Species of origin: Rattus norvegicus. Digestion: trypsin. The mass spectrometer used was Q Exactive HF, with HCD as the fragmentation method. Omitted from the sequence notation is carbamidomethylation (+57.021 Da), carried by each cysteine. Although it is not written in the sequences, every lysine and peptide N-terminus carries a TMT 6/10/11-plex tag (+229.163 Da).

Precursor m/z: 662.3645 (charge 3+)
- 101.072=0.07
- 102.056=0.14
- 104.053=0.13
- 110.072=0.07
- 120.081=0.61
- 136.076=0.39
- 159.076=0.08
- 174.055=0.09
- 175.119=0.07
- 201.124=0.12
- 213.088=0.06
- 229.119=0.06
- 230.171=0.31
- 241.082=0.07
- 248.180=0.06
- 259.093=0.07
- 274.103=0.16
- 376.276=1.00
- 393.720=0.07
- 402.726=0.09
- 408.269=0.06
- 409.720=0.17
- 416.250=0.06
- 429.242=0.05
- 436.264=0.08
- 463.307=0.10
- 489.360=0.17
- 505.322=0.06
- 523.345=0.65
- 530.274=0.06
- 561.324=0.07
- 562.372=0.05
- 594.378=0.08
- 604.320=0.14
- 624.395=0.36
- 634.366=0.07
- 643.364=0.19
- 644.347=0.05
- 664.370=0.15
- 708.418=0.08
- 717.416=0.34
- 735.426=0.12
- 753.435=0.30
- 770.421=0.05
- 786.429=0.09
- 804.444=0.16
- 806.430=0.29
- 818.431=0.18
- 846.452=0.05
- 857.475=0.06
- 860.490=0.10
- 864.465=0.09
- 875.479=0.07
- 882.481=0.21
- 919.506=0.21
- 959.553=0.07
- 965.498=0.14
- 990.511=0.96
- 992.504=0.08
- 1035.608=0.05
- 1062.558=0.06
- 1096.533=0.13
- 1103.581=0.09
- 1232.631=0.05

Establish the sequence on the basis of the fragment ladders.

The precursor has m/z 662.3645 and charge 3+, which gives a neutral mass of 1984.072 Da.

The y-ion series, read from the C-terminus, with a start of 19.018 (water plus a proton):
y1 376.276: +357.258 = K(+229.16)
y2 523.345: +147.069 = F
y3 624.395: +101.050 = T
y4 753.435: +129.040 = E
y5 882.481: +129.046 = E
Gap between the last y ion and the whole peptide (MH+): 1102.60 = an unassigned stretch

Starting from a proton (1.007), the b series reads from the N-terminus:
b1 416.250: +415.243 = W with the terminal +229.16
b3 604.320: +188.070 = a gap, perhaps G + M, or S + T
b4 717.416: +113.096 = L/I
b5 804.444: +87.028 = S
b6 875.479: +71.035 = A
b7 990.511: +115.032 = D
b8 1103.581: +113.070 = L/I
b9 1232.631: +129.050 = E

Sequence with mass gaps: W[188.070]LSADLEETFK. L is written for L/I.

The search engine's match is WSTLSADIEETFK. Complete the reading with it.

188.070: ST, 188.080 by calculation
Total: 1984.056 Da calculated, 1984.072 Da from the precursor.

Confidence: fairly high, 90%
Fragment assignments:
mz,ion
102.056,E immonium
120.081,F immonium
159.076,int. SA
201.124,int. LS
229.119,int. DI
230.171,intact tag
241.082,int. EE-H2O
259.093,int. EE
274.103,int. SAD
376.276,y1
416.250,b1
523.345,y2
604.320,b3
624.395,y3
717.416,b4
735.426,y4-H2O
753.435,y4
786.429,b5-H2O
804.444,b5
857.475,b6-H2O
864.465,y5-H2O
875.479,b6
882.481,y5
990.511,b7
1103.581,b8
1232.631,b9